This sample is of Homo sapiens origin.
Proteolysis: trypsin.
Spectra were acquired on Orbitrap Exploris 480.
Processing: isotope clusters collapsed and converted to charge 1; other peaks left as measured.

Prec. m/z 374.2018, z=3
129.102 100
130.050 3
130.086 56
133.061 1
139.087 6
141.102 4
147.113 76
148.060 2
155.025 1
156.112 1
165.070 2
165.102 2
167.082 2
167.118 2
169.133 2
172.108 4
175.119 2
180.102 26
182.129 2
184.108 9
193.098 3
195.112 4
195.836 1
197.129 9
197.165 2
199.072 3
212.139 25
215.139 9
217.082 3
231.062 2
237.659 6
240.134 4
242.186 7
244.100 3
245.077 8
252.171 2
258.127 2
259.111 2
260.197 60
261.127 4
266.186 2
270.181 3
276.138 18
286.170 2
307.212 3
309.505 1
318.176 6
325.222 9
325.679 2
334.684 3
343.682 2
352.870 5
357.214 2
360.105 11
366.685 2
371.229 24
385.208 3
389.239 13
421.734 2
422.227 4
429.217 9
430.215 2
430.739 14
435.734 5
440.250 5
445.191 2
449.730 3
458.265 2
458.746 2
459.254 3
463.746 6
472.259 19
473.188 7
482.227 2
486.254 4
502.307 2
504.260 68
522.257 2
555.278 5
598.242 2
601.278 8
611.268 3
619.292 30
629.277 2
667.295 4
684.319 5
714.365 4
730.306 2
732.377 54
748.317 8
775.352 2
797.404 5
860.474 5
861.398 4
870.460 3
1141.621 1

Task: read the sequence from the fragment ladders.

Precursor neutral mass is 1119.584 Da (m/z 374.2018, charge state 3+).

y fragments, read from the C-terminus, starting with one water and one proton (19.018):
y1 147.113: +128.095 = K
y2 260.197: +113.084 = L/I
y3 389.239: +129.042 = E
y4 504.260: +115.021 = maybe D
y5 619.292: +115.032 = D
y6 732.377: +113.085 = L/I
y7 860.474: +128.097 = K
How far from the last y ion to MH+? 260.12 = a gap (could be L/I + M(+15.99), or P + Y, in either order)

b series | from N-terminus | start H+ (1.007):
b2 261.127: +260.120 = a gap (could be L/I + M(+15.99), or P + Y, in either order)
b4 502.307: +241.180 = a gap (could be K + L/I, in either order)
b? 861.398: +359.091 = residues left unassigned
From the end of the b ladder to the whole peptide (MH+, less water): 241.18 = a gap (could be K + L/I, in either order)

Putting the steps together: <260.120>KLD<115.021>ELK. This is not a full sequence. L = Leu or Ile.

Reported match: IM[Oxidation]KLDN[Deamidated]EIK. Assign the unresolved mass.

260.120: IM[Oxidation], 260.119 by calculation
115.021: N[Deamidated], 115.027 by calculation
The peptide's calculated mass is 1119.585 Da.

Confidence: 99%
Ion assignments:
- y1, 147.113
- y2, 260.197
- y3, 389.239
- y4, 504.260
- y5, 619.292
- y6, 732.377
- y7, 860.474
- y7++, 430.739
- b2, 261.127
- b3++, 195.112
- b4, 502.307
- b6++, 366.685
- b7, 861.398
- y1-H2O, 129.102
- y1-NH3, 130.086
- y2-H2O, 242.186
- y3-H2O, 371.229
- y4-H2O, 486.254
- y5-H2O, 601.278
- y6-H2O, 714.365
- y7-H2O++, 421.734
- y7-NH3++, 422.227
- b2-CH4SO, 197.129
- b3-CH4SO, 325.222
- b7-CH4SO, 797.404
- precursor-CH4SO+++, 352.870
- internal N[Deamidated]E-CO, 217.082
- internal DN[Deamidated], 231.062
- internal N[Deamidated]E, 245.077
- internal M[Oxidation]K, 276.138
- internal KLD, 357.214
- internal DN[Deamidated]E, 360.105
- internal LDN[Deamidated]E, 473.188